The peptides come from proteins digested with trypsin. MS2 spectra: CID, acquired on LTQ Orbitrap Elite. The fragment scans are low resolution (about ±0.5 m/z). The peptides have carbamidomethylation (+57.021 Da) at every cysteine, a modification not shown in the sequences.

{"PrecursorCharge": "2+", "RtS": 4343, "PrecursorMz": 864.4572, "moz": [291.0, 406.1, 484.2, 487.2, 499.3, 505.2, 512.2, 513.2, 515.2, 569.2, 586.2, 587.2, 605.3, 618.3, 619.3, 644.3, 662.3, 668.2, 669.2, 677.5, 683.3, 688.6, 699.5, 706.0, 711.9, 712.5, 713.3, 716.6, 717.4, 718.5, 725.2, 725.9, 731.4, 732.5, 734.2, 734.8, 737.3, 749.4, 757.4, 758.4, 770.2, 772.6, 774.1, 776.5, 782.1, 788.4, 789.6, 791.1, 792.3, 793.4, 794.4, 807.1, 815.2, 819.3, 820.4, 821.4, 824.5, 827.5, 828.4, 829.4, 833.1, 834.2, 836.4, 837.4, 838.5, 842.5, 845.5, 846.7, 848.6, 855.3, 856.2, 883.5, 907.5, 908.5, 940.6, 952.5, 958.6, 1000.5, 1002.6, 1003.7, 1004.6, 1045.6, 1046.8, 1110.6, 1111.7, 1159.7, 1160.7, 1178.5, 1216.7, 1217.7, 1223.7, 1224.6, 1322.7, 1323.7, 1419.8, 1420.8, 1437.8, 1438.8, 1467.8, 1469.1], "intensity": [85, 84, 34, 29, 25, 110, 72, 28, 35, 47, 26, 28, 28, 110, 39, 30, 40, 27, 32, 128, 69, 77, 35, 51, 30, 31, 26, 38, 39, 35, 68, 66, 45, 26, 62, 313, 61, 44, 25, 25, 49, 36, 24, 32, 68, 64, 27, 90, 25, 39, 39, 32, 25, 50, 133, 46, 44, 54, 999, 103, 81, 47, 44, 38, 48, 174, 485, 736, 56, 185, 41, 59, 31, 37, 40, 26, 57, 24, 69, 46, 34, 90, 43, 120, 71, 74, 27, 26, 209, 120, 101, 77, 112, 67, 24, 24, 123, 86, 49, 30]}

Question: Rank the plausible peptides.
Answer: FIGGHGNSIGGIIVDSGK, probability 99%

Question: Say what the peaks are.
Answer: 291.0 is y3, 406.1 is y4, 505.2 is y5, 618.3 is y6, 731.4 is y7, 788.4 is y8, 845.5 is y9, 958.6 is y10, 1045.6 is y11, 1159.7 is y12, 1216.7 is y13, 677.5 is y14++, 1467.8 is y16, 734.8 is y16++, 791.1 is y17++, 683.3 is b7, 883.5 is b9, 1110.6 is b12, 1223.7 is b13, 1322.7 is b14, 1437.8 is b15, 827.5 is y9-H2O, 828.4 is y9-NH3, 1419.8 is b15-H2O, 1420.8 is b15-NH3, 484.2 is a5, 855.3 is p-H2O++, 619.3 is y6 M+1, 732.5 is y7 M+1, 789.6 is y8 M+1, 829.4 is y9-NH3 M+1, 1046.8 is y11 M+1, 1111.7 is b12 M+1, 1160.7 is y12 M+1, 1217.7 is y13 M+1, 1224.6 is b13 M+1, 1323.7 is b14 M+1, 1438.8 is b15 M+1

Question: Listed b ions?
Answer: b7, b9, b12, b13, b14 and b15.

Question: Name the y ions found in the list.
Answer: y3, y4, y5, y6, y7, y8, y9, y10, y11, y12, y13, y14, y16 and y17.